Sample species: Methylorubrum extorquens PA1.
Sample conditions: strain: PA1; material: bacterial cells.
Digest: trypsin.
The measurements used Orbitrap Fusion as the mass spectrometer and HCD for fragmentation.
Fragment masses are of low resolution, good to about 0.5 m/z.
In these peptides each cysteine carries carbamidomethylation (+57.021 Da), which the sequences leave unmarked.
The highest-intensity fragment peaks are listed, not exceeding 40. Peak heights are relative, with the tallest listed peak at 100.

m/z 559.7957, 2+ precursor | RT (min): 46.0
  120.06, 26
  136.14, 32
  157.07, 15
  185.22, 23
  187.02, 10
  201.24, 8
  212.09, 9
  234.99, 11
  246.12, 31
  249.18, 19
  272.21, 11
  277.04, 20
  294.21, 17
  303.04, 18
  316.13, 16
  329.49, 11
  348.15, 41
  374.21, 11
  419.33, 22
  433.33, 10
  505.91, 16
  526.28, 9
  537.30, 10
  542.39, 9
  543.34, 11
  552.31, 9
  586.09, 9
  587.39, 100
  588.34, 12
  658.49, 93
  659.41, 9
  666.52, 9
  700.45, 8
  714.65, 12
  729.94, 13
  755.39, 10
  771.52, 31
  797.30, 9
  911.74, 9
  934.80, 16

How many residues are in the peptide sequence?
Length: 10 residues.

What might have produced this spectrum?
LAYLAPEDAR
Est. probability: 0.99

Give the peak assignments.
587.39 -> y5, 658.49 -> y6, 348.15 -> b3, 136.14 -> Imm-Y, 771.52 -> y7, 246.12 -> y2, 185.22 -> b2, 294.21 -> y5 2+, 934.80 -> y8, 157.07 -> a2 or y1-H2O, 588.34 -> y5 M+1, 433.33 -> a4, 659.41 -> y6 M+1

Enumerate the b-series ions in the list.
b2 and b3.